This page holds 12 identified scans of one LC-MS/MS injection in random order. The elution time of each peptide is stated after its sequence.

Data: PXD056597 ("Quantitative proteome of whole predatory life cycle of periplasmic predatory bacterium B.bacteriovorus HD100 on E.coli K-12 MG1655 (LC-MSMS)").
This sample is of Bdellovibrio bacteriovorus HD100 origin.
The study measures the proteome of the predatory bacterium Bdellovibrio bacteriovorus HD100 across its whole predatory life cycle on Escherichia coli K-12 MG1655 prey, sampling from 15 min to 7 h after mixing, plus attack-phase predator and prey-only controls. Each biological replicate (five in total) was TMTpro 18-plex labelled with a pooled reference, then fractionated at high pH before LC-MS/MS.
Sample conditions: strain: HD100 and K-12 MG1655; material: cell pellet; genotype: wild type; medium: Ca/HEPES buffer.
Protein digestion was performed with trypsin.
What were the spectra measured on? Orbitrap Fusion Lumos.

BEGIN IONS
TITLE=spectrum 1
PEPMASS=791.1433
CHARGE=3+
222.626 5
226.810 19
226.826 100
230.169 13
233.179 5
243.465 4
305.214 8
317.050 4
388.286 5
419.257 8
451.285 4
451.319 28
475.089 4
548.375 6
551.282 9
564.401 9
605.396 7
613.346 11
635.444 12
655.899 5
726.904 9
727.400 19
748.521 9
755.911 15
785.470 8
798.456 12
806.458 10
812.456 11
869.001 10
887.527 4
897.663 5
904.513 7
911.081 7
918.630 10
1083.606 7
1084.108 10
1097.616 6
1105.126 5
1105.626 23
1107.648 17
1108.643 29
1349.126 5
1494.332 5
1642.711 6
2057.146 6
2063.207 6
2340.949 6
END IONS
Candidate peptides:
- [TMTpro]-MDK[TMTpro]NQLDGLLALK[TMTpro] (confidence 99%)
Explained peaks: 451.32 [y1] | 727.40 [b7(2+)] | 755.91 [b8(2+)] | 635.44 [y3] | 613.35 [b5(2+)] | 812.46 [b9(2+)] | 918.63 [y6] | 869.00 [b10(2+)] | 551.28 [b2] | 564.40 [y2] | 748.52 [y4] | 785.47 [precursor-NH3(3+)] | 305.21 [whole tag] | 904.51 [b11(2+)] | 911.08 [y11(2+)] | 1097.62 [b4]
RT: 83.4 min

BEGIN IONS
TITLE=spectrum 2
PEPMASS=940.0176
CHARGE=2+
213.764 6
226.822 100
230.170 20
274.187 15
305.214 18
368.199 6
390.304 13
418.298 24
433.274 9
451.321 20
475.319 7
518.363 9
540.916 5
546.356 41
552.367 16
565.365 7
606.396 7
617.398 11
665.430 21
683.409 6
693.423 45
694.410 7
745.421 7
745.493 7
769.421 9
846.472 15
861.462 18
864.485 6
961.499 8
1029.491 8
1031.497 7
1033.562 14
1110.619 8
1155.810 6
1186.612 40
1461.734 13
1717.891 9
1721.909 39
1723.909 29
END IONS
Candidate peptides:
- [TMTpro]-LGAFPQDYMTK[TMTpro] (confidence 99%)
Explained peaks: 693.42 [b4] | 546.36 [b3] | 1186.61 [y7] | 418.30 [b1] | 665.43 [a4] | 451.32 [y1] | 305.21 [whole tag] | 552.37 [y2] | 846.47 [y4] | 1033.56 [b7] | 1461.73 [y10] | 390.30 [a1] | 518.36 [a3] | 961.50 [y5] | 475.32 [b2] | 683.41 [y3]
RT: 77.1 min

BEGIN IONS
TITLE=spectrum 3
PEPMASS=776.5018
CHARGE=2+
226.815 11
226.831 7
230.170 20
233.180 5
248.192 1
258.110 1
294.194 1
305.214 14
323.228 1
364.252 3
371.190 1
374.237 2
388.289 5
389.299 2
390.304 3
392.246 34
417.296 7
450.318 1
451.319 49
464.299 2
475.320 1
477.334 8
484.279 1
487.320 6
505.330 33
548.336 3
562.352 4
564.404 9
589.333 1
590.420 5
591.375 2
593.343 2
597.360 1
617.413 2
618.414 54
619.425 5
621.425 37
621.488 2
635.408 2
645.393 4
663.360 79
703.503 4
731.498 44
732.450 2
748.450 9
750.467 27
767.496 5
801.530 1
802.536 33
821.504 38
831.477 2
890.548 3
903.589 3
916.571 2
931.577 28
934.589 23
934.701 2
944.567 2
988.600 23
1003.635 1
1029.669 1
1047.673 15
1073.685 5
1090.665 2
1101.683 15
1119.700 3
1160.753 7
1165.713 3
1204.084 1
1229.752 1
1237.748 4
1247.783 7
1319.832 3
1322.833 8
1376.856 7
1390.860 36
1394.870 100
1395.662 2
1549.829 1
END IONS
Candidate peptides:
- [TMTpro]-SILLAEGIK[TMTpro] (confidence 99%)
Explained peaks: 618.41 [b3] | 451.32 [y1] | 731.50 [b4] | 821.50 [y5] | 621.43 [y3] | 392.25 [b1] | 802.54 [b5] | 505.33 [b2] | 931.58 [b6] | 750.47 [y4] | 934.59 [y6] | 988.60 [b7] | 1047.67 [y7] | 1101.68 [b8] | 305.21 [whole tag] | 564.40 [y2] | 477.33 [a2] | 1160.75 [y8] | 487.32 [b2-H2O] | 590.42 [a3] | 767.50 [precursor-H2O(2+)] | 1073.69 [a8] | 703.50 [a4] | 364.25 [a1] | 903.59 [a6] | 732.45 [y4-H2O] | 916.57 [y6-H2O] | 371.19 [internal LAEG] | 1029.67 [y7-H2O] | 258.11 [internal AEG]
RT: 77.2 min

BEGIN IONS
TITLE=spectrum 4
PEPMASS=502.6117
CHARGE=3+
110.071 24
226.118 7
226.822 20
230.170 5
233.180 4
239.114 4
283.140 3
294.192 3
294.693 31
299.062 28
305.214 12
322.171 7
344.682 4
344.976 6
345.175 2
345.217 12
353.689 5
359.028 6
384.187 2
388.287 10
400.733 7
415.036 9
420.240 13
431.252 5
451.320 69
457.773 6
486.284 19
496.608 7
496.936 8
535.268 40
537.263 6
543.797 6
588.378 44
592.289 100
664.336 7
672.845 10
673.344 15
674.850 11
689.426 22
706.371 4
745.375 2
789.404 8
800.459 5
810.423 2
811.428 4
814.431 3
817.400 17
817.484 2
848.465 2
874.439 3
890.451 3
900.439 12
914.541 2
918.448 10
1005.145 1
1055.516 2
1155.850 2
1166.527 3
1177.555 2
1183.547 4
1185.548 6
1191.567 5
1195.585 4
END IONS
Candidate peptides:
- [TMTpro]-DDGPQTHK[TMTpro] (confidence 99%)
Explained peaks: 592.29 [b3] | 451.32 [y1] | 588.38 [y2] | 535.27 [b2] | 294.69 [y2(2+)] | 110.07 [immonium H] | 689.43 [y3] | 486.28 [y6(2+)] | 817.40 [b5] | 420.24 [b1] | 345.22 [y3(2+)] | 305.21 [whole tag] | 900.44 [b6-H2O] | 918.45 [b6] | 789.40 [a5] | 496.94 [precursor-NH3(3+)] | 400.73 [y4-NH3(2+)] | 496.61 [precursor-H2O(3+)] | 226.12 [internal PQ] | 457.77 [y5(2+)] | 543.80 [y7(2+)] | 800.46 [y4-NH3] | 239.11 [internal TH] | 890.45 [a6] | 283.14 [internal GPQ] | 817.48 [y4] | 1055.52 [b7] | 384.19 [internal GPQT] | 914.54 [y5]
RT: 29.0 min

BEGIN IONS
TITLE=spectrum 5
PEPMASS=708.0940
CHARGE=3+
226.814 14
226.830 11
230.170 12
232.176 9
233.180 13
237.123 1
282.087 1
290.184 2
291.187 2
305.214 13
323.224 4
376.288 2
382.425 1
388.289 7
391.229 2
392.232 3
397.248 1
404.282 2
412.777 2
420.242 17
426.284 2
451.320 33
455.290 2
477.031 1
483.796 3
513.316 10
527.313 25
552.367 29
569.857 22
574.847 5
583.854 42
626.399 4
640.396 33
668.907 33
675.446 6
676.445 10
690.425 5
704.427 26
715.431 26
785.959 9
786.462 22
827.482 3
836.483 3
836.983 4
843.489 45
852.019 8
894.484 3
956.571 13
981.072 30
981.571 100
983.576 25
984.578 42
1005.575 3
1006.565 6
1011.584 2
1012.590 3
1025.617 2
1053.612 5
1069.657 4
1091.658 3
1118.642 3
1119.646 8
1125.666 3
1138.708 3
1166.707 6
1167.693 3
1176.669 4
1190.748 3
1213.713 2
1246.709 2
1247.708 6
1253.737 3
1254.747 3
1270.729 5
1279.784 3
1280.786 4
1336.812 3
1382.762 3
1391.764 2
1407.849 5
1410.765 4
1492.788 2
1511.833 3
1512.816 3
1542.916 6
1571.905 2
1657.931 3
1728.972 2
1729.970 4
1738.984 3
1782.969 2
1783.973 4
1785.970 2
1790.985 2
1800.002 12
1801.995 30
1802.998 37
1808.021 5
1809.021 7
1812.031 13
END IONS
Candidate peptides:
- [TMTpro]-DK[TMTpro]GGSLLGAYTK[TMTpro] (confidence 99%)
Explained peaks: 843.49 [y5] | 583.85 [b6(2+)] | 640.40 [b7(2+)] | 451.32 [y1] | 668.91 [b8(2+)] | 552.37 [y2] | 704.43 [b9(2+)] | 715.43 [y3] | 527.31 [b5(2+)] | 786.46 [y4] | 420.24 [b1] | 956.57 [y6] | 305.21 [whole tag] | 785.96 [b10(2+)] | 852.02 [y11(2+)] | 1166.71 [b6] | 574.85 [b6-H2O(2+)] | 1053.61 [b5] | 1407.85 [b9] | 1270.73 [y10] | 836.98 [b11(2+)+i] | 1069.66 [y7] | 1280.79 [b7+i] | 1336.81 [b8] | 1279.78 [b7] | 1138.71 [a6] | 836.48 [b11(2+)] | 483.80 [b4(2+)] | 827.48 [b11-H2O(2+)] | 1213.71 [y9] | 1025.62 [a5] | 455.29 [b3(2+)]
RT: 62.5 min

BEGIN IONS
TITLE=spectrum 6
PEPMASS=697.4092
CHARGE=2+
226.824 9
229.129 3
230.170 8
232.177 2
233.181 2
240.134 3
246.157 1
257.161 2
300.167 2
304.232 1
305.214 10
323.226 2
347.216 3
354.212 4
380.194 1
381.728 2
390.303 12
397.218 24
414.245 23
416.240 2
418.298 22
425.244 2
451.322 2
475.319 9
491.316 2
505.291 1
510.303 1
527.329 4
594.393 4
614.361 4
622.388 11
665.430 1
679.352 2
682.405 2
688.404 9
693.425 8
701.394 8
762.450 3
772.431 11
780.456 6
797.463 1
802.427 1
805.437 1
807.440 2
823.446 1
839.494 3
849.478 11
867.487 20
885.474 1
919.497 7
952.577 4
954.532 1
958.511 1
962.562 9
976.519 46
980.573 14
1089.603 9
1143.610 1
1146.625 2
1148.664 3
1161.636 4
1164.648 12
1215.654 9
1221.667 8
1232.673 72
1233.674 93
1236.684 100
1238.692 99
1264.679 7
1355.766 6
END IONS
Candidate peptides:
- [TMTpro]-LGFASSIPAAR (confidence 99%)
Explained peaks: 976.52 [y10] | 397.22 [y4-NH3] | 414.25 [y4] | 418.30 [b1] | 867.49 [b6] | 980.57 [b7] | 390.30 [a1] | 849.48 [b6-H2O] | 622.39 [b3] | 772.43 [y8] | 305.21 [whole tag] | 962.56 [b7-H2O] | 688.40 [precursor-H2O(2+)] | 475.32 [b2] | 701.39 [y7] | 693.43 [b4] | 919.50 [y9] | 780.46 [b5] | 527.33 [y5] | 952.58 [a7] | 594.39 [a3] | 614.36 [y6] | 240.13 [internal PAA] | 762.45 [b5-H2O] | 229.13 [y2-NH3] | 1148.66 [b9] | 839.49 [a6] | 300.17 [y3-NH3] | 665.43 [a4] | 958.51 [y10-H2O] | 510.30 [y5-NH3] | 246.16 [y2]
RT: 68.0 min

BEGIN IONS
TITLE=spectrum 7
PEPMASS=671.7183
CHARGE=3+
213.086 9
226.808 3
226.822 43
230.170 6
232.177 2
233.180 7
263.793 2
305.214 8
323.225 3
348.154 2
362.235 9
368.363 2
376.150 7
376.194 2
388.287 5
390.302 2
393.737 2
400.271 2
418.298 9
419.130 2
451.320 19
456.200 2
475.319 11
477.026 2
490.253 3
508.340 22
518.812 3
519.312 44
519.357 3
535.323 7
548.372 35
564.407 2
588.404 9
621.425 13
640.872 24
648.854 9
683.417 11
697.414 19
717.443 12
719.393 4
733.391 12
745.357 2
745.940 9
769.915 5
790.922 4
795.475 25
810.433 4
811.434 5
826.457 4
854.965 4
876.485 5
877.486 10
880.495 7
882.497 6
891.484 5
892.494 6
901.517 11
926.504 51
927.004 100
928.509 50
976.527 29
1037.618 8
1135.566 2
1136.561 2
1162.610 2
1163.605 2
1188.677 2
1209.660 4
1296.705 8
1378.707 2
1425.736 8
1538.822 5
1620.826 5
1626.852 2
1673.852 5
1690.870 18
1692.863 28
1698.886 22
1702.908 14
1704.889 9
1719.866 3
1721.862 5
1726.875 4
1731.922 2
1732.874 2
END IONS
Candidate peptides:
- [TMTpro]-GLLESGDWFRPK[TMTpro] (confidence 99%)
Explained peaks: 519.31 [y5(2+)] | 548.37 [y2] | 976.53 [b7] | 451.32 [y1] | 717.44 [b4] | 733.39 [b10(2+)] | 475.32 [b2] | 588.40 [b3] | 362.24 [b1] | 648.85 [y8(2+)] | 305.21 [whole tag] | 1425.74 [y9] | 1296.71 [y8] | 1037.62 [y5] | 769.92 [y10(2+)] | 1538.82 [y10] | 826.46 [y11(2+)] | 1209.66 [y7] | 490.25 [internal WFR] | 1163.61 [b8+i] | 1162.61 [b8]
RT: 79.8 min

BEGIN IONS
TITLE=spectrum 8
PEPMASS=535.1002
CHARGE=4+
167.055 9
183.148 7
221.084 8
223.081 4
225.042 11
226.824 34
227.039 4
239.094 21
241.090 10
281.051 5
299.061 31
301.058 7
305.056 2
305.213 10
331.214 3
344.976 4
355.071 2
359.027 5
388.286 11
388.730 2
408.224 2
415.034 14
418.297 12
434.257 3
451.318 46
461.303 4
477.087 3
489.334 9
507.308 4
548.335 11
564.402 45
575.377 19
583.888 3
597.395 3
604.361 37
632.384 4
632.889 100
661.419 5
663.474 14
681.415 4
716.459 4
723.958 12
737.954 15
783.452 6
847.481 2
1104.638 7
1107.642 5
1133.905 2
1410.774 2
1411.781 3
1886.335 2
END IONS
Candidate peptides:
- [TMTpro]-LADLK[TMTpro]DPLVLK[TMTpro] (confidence 99%)
Explained peaks: 632.89 [b6(2+)] | 451.32 [y1] | 564.40 [y2] | 604.36 [b3] | 575.38 [b5(2+)] | 737.95 [b8(2+)] | 663.47 [y3] | 418.30 [b1] | 548.34 [internal K[TMTpro]D] | 305.21 [whole tag] | 489.33 [b2] | 661.42 [internal DLK[TMTpro]] | 681.42 [b7(2+)]
RT: 83.2 min

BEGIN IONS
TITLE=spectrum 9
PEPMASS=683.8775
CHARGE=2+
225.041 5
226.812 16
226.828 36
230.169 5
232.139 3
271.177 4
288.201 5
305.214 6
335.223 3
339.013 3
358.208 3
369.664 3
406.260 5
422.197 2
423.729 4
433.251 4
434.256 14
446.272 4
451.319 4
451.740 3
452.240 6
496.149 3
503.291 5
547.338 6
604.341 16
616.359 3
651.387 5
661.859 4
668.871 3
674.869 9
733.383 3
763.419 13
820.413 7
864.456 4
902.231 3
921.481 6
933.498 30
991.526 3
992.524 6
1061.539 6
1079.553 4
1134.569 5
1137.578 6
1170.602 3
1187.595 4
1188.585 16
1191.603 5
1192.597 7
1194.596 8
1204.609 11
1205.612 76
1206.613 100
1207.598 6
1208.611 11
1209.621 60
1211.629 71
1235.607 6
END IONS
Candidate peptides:
- [TMTpro]-ELSETGASLR (confidence 99%)
Explained peaks: 933.50 [y9] | 604.34 [y6] | 434.26 [b1] | 763.42 [b4] | 674.87 [precursor-H2O(2+)] | 820.41 [y8] | 1061.54 [b8-H2O] | 992.52 [b7] | 547.34 [b2] | 305.21 [whole tag] | 921.48 [b6] | 503.29 [y5] | 288.20 [y2] | 406.26 [a1] | 864.46 [b5] | 1079.55 [b8] | 271.18 [y2-NH3] | 446.27 [y4] | 358.21 [y3-NH3] | 733.38 [y7] | 616.36 [b3-H2O]
RT: 47.6 min

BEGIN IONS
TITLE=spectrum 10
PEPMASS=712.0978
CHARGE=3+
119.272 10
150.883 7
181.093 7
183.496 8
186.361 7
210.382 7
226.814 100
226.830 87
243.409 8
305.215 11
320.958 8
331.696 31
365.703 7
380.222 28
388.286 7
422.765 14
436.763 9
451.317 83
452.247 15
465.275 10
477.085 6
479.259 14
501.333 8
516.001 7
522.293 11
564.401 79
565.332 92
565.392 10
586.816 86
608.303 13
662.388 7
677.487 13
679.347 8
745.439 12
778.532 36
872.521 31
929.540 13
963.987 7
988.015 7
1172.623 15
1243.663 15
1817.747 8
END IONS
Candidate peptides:
- [TMTpro]-M[Oxidation]LPPLGNEAITLLK[TMTpro] (confidence 99%)
Explained peaks: 565.33 [b2] | 451.32 [y1] | 564.40 [y2] | 778.53 [y4] | 872.52 [b5] | 452.25 [b1] | 1243.66 [b9] | 1172.62 [b8] | 479.26 [internal PPLGN] | 929.54 [b6] | 608.30 [internal PPLGNE] | 677.49 [y3] | 305.22 [whole tag] | 501.33 [b2-CH4SO] | 662.39 [b3]
RT: 87.9 min

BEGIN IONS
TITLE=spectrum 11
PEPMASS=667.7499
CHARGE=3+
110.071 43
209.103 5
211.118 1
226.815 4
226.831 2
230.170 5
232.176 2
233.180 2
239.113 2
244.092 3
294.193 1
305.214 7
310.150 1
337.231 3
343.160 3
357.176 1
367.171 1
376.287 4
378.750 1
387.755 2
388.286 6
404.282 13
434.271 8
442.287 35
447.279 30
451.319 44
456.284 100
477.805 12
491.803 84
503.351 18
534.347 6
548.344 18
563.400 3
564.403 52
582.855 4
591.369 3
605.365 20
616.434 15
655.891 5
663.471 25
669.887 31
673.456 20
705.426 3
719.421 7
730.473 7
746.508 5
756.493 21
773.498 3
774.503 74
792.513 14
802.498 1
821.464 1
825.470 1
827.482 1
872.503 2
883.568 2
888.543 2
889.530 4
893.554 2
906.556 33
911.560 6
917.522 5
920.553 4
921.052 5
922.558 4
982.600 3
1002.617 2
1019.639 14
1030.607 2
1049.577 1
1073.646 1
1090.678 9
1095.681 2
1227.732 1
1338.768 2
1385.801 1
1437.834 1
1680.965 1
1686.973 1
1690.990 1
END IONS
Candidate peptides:
- [TMTpro]-VVIGTHAINEVLK[TMTpro] (confidence 99%)
Explained peaks: 456.28 [b6(2+)] | 491.80 [b7(2+)] | 774.50 [b5] | 564.40 [y2] | 451.32 [y1] | 110.07 [immonium H] | 906.56 [y5] | 669.89 [b10(2+)] | 447.28 [b6-H2O(2+)] | 663.47 [y3] | 756.49 [b5-H2O] | 673.46 [b4] | 605.37 [b9(2+)] | 548.34 [b8(2+)] | 503.35 [b2] | 616.43 [b3] | 1019.64 [y6] | 792.51 [y4] | 404.28 [b1] | 1090.68 [y7] | 719.42 [b11(2+)] | 305.21 [whole tag] | 911.56 [b6] | 746.51 [a5] | 209.10 [internal HA] | 655.89 [y9-H2O(2+)] | 889.53 [y5-NH3] | 376.29 [a1] | 982.60 [b7] | 343.16 [internal NEV] | 244.09 [internal NE] | 883.57 [a6] | 1095.68 [b8] | 1338.77 [b10] | 888.54 [y5-H2O] | 387.76 [y4-H2O(2+)] | 893.55 [b6-H2O] | 1002.62 [y6-NH3] | 239.11 [internal TH] | 211.12 [internal TH-CO] | 367.17 [internal GTHA] | 1227.73 [y8] | 310.15 [internal THA] | 1073.65 [y7-NH3] | 357.18 [internal INE] | 1385.80 [y10] | 1437.83 [b11]
RT: 73.6 min

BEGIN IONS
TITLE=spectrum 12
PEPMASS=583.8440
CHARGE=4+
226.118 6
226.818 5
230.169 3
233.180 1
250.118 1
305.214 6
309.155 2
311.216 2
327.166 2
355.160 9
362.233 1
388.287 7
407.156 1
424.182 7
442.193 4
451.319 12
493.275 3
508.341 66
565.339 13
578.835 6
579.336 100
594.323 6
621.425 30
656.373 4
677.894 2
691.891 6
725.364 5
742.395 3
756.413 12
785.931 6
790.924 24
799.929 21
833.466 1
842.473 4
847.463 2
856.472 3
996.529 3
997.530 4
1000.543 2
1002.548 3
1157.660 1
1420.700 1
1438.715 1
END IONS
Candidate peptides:
- [TMTpro]-GMTMK[TMTpro]PGAESIIGK[TMTpro] (confidence 99%)
Explained peaks: 579.34 [b5(2+)] | 508.34 [y2] | 621.43 [y3] | 790.92 [b10-H2O(2+)] | 799.93 [b10(2+)] | 451.32 [y1] | 756.41 [b9(2+)] | 355.16 [internal PGAE] | 305.21 [whole tag] | 594.32 [b3] | 226.12 [internal PGA] | 691.89 [b8(2+)] | 725.36 [b4] | 656.37 [b7(2+)] | 442.19 [internal PGAES] | 856.47 [b11(2+)] | 493.28 [b2] | 847.46 [b11-H2O(2+)] | 311.22 [y3(2+)] | 362.23 [b1] | 1157.66 [b5]
RT: 67.1 min